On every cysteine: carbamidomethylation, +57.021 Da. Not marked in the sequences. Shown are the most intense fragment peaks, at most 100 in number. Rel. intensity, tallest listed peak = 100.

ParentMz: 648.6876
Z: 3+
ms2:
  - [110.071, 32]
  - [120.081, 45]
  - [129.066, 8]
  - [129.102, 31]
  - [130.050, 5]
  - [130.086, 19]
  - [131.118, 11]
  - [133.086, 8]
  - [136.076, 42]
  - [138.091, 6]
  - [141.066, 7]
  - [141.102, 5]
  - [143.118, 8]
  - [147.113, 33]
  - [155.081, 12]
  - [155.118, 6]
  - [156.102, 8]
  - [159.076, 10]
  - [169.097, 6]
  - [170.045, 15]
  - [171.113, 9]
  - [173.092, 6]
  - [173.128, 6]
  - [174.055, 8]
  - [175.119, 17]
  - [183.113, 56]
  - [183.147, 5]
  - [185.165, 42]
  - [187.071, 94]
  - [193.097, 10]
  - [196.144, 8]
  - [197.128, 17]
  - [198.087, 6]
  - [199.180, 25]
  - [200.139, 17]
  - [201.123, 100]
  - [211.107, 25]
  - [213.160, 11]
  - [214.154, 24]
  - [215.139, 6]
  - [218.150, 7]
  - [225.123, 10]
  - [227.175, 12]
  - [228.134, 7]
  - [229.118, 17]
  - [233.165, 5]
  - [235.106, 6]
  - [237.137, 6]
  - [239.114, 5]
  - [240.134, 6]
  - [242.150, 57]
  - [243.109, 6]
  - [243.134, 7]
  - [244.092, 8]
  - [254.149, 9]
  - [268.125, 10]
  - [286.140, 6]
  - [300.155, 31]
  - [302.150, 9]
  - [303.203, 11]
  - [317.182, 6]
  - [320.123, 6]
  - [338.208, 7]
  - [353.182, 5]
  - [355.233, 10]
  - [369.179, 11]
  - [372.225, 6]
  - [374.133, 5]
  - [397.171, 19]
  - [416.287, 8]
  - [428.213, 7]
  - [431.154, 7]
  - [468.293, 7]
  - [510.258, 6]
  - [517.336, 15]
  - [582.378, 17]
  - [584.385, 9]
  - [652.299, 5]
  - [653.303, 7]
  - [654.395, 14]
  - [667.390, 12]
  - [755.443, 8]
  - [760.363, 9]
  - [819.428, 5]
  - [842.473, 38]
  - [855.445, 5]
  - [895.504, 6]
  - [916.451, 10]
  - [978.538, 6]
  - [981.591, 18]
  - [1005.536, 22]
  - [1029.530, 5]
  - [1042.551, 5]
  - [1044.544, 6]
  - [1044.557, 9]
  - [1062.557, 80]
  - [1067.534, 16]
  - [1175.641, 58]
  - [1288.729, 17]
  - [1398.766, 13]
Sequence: EVGELQILGYSTHTLGVK
Certainty: secure
Could also be: n/a
PTMs: none
Calculated monoisotopic mass: 1943.0364 Da
Matched intensity: 43%
Assigned peaks: immonium H at 110.071 | y1-H2O at 129.102 | y1-NH3 at 130.086 | immonium Y at 136.076 | y1 at 147.113 | a2 at 201.123 | b2-H2O at 211.107 | b2 at 229.118 | b3 at 286.140 | internal GEL at 300.155 | y3 at 303.203 | internal LQI at 355.233 | b4-H2O at 397.171 | y4 at 416.287 | internal GELQ at 428.213 | b5-H2O at 510.258 | y5 at 517.336 | y6 at 654.395 | y7 at 755.443 | y8 at 842.473 | y9 at 1005.536 | y10-H2O at 1044.544 | y10 at 1062.557 | y11 at 1175.641 | y12 at 1288.729 | y13-H2O at 1398.766

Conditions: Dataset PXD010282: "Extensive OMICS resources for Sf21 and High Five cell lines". Organisms in this study: Spodoptera frugiperda and Trichoplusia ni. Recorded for this sample: strain: Sf21; material: cells; extract: tryptic peptides, high pH reversed-phase prefractionated; method: MaxQuant Andromeda peak list, HCD FTMS. Protein digestion was performed with trypsin. The peak lists were processed by MaxQuant, which moves fragments of known charge to their 1+ m/z.